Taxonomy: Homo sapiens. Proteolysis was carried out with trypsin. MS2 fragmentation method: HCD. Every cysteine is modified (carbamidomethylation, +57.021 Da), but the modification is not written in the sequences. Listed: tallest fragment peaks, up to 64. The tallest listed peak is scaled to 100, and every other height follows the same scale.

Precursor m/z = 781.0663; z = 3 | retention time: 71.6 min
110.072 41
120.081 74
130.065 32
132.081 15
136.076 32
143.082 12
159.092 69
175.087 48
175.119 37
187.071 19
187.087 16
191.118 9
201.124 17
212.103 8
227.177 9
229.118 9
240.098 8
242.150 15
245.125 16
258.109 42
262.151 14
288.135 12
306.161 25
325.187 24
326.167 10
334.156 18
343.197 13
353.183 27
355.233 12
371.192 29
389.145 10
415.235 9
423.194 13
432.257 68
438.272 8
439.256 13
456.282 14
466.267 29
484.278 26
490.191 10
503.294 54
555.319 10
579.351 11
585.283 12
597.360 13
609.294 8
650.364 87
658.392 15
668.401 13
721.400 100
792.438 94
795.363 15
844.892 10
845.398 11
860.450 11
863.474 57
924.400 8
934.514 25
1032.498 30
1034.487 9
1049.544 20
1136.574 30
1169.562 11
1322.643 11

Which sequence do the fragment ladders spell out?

From precursor m/z 781.0663 and charge 3+, the neutral mass comes to 2340.177 Da.

y series from the C-terminal end, starting value H2O + H+ (19.018):
y1 175.119: +156.101 = R
y2 262.151: +87.032 = S
y4 432.257: +170.106 = a gap consistent with A + V, or G + L/I
y5 503.294: +71.037 = A
y6 650.364: +147.070 = F
y7 721.400: +71.036 = A
y8 792.438: +71.038 = A
y9 863.474: +71.036 = A
y10 934.514: +71.040 = A
y11 1049.544: +115.030 = D
y12 1136.574: +87.030 = S
y13 1322.643: +186.069 = W
MH+ exceeds the last y ion by 1018.54, corresponding to a gap, left open

b series | from N-terminus | start H+ (1.007):
b? 187.071: +186.064 = a gap consistent with W, or A + D, or E + G
b? 258.109: +71.038 = A
b? 371.192: +113.083 = L/I
b? 484.278: +113.086 = L/I
b? 597.360: +113.082 = L/I
b? 668.401: +71.041 = A

The complement of y 1322.643 lies 351.15 from b 668.401: a gap, left open

Together the steps give <186.064>ALLLA<351.15>WSDAAAAFA<170.106>SR, with each open stretch written as its mass. L is written for L/I.

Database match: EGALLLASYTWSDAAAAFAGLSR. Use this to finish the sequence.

- EG: calculated 186.064, observed 186.064
- SYT: calculated 351.143, observed 351.15
- GL: calculated 170.106, observed 170.106
Peptide mass: 2340.175 Da (calculated).

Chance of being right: 0.99
Labelled peaks: y7 at 721.400, y8 at 792.438, y6 at 650.364, imm F at 120.081, imm W at 159.092, y4 at 432.257, y9 at 863.474, y5 at 503.294, b3 at 258.109, y1 at 175.119, imm Y at 136.076, y12 at 1136.574, b5-H2O at 466.267, b4 at 371.192, b4-H2O at 353.183, b5 at 484.278, y10 at 934.514, y11 at 1049.544, b2 at 187.071, int(LS) at 201.124, y2-NH3 at 245.125, int(GAL) at 242.150, a5 at 456.282, y2 at 262.151, a4 at 343.197, b6 at 597.360, b7 at 668.401, int(GALL) at 355.233, int(AA) at 143.082, int(TW) at 288.135, y13 at 1322.643, b6-H2O at 579.351, int(TWSD) at 490.191, int(WSD) at 389.145, int(LL) at 227.177, y4-NH3 at 415.235, b3-H2O at 240.098